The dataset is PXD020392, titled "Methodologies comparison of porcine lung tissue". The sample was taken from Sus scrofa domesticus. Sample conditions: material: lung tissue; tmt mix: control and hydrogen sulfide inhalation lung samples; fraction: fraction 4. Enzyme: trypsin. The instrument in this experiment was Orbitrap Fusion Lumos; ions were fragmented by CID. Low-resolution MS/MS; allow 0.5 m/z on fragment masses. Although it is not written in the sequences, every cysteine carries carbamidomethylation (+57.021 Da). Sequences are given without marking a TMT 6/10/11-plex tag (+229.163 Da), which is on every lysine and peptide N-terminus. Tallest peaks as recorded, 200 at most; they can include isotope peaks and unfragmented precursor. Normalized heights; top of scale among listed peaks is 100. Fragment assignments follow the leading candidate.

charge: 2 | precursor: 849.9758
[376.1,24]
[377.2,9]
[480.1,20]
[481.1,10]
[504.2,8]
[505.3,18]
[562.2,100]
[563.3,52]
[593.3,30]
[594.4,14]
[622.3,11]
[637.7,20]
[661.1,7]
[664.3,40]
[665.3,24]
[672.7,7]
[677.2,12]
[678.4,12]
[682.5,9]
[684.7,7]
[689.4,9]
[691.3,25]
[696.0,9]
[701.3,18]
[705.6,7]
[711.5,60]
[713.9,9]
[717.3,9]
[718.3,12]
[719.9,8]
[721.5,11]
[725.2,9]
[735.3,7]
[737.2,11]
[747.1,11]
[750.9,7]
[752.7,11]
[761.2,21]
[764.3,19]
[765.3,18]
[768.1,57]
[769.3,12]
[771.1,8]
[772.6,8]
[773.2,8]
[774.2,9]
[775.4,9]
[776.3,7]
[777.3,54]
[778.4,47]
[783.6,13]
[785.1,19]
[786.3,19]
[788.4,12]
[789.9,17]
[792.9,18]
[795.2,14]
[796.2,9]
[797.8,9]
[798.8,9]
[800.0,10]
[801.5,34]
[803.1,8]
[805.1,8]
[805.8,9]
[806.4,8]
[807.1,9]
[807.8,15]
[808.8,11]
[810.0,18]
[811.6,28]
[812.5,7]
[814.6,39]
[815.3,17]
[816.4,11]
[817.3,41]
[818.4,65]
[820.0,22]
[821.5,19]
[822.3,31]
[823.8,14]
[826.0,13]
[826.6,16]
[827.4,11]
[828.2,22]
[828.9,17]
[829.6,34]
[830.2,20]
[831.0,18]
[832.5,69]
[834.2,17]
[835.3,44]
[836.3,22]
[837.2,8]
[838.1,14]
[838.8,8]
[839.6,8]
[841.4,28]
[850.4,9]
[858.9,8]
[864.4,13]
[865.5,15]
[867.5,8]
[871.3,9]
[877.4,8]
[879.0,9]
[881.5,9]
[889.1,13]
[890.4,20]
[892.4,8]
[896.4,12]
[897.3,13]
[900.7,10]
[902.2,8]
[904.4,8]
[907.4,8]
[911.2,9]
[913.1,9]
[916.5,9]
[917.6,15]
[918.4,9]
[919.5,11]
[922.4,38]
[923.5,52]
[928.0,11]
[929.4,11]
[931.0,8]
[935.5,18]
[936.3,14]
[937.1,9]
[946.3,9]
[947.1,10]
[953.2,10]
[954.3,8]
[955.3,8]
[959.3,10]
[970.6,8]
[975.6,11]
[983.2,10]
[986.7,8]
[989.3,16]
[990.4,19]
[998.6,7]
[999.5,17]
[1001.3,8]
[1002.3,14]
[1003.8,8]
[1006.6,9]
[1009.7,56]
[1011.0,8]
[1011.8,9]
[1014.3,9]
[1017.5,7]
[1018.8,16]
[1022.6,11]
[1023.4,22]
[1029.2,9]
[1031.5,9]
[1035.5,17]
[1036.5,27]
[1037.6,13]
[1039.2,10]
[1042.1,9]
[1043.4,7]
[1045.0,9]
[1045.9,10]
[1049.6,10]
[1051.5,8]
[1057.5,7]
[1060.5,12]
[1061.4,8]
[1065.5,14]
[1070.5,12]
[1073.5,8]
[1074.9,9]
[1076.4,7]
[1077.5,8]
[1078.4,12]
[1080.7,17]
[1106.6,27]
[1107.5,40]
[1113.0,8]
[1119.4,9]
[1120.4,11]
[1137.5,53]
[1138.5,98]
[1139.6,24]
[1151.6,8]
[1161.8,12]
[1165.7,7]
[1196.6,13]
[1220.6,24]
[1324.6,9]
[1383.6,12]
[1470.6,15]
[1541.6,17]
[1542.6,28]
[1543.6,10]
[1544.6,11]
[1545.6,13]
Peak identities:
y1 +K: 376.1
y2 +W: 562.2
y4 +SD: 764.3
y5 +A: 835.3
y6 +S: 922.4
y7 +L: 1035.5
y8 +A: 1106.6
b2 +SY: 480.1
b3 +L: 593.3
b4 +A: 664.3
b5 +L: 777.3
b6 +S: 864.4
b7 +A: 935.5
b9 +SD: 1137.5
y6-H2O: 904.4
y7-H2O: 1017.5
a7: 907.4
b3 isotope: 594.4
y5 isotope: 836.3
Peptide: SYLALSASDWK
Estimated probability: 99%
Other contenders: none
PTMs: only the fixed ones
Calculated mass: 1697.9394 Da
Share of listed intensity explained: 17%
Cleavages seen: 8 of 10
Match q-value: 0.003
Order not fixed by the main ion series: S1-Y2, S8-D9